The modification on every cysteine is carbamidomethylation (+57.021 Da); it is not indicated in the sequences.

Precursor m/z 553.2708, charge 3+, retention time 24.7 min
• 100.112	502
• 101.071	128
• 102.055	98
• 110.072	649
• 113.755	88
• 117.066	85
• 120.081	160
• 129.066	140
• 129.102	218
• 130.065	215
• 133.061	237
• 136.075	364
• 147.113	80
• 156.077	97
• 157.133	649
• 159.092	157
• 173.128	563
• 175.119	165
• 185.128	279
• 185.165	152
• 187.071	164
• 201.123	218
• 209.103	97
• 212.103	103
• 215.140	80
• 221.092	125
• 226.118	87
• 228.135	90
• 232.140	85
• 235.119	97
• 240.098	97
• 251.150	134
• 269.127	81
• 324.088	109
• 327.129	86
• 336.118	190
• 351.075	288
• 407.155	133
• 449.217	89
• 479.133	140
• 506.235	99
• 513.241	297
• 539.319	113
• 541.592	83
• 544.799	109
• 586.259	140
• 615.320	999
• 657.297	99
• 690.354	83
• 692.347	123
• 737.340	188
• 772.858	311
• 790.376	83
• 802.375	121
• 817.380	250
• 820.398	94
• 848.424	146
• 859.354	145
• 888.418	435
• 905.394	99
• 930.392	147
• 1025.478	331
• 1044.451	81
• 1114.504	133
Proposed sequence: LAGYDIHASDPQSAGR - 0.99
Modified residues: none
Elemental formula: C70H108N22O25
Monoisotopic mass: 1656.7856 Da
Mass error: +3.0 ppm
Peptide ends: one end was not made by the enzyme
Order not shown by the fragments: G3-I6, S9-D10, P11-A14
Labelled peaks: 615.320: y6+, 110.072: immonium H, 157.133: a2+, 888.418: y9+, 136.075: immonium Y, 1025.478: y10+, 772.858: y15++, 513.241: y10++, 185.128: b2+, 817.380: y8+, 336.118: internal GYD, 737.340: y14++, 175.119: y1+, 129.066: internal AG, 251.150: internal IH, 407.155: internal AGYD, 101.071: immonium Q, 221.092: internal GY, 209.103: internal HA, 226.118: internal PQ, 232.140: y2+

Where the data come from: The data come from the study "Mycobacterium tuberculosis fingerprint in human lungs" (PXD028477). The study covers Homo sapiens and Mycobacterium tuberculosis H37Rv. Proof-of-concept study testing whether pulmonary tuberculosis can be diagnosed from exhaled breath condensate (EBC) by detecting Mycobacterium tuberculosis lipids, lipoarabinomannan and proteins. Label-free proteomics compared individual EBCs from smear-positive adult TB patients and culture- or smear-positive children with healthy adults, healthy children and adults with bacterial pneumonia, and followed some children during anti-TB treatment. Proteins were cut into peptides with trypsin. Tandem mass spectra were obtained on Q Exactive HF-X.